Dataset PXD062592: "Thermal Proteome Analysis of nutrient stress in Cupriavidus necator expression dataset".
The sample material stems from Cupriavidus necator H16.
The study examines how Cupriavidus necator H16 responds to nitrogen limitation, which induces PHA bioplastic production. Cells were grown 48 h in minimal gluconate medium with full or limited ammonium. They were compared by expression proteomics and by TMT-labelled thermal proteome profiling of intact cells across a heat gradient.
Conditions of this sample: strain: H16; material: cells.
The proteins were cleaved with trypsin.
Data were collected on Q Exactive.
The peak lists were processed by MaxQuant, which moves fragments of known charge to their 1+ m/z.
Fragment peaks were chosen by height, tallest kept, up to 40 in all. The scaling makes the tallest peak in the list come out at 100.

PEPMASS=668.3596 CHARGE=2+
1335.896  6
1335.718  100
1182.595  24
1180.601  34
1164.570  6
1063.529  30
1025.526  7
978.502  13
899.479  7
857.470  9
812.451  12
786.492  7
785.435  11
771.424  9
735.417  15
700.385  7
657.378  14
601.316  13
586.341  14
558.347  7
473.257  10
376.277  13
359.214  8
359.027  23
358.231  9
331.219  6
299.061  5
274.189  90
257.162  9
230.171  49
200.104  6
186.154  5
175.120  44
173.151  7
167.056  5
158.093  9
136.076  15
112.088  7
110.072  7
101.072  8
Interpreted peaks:
175.120  y1 +R
274.189  y2 +V
735.417  y6
978.502  y9 +AGD
358.231  b1 +[+229.1629]-Q
601.316  b4 +AGD
700.385  b5 +V
771.424  b6 +A
899.479  b7 +Q
158.093  y1-NH3
257.162  y2-NH3
1335.718  p
101.072  Imm-Q
112.088  Imm-R-NH3
136.076  Imm-Y
230.171  whole tag
Peptide: [+229.1629]-QAGDVAQYVR, probability 0.90
PTMs: a TMT 6/10/11-plex tag on the N-terminus | Explained intensity: 59% | Backbone bonds with an ion: 7 of 9 | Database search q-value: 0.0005 | Protein: Cbb3-type cytochrome c oxidase subunit (ccoP, Q0K9A9) | Species: Cupriavidus necator | Measured neutral mass: 1334.705 Da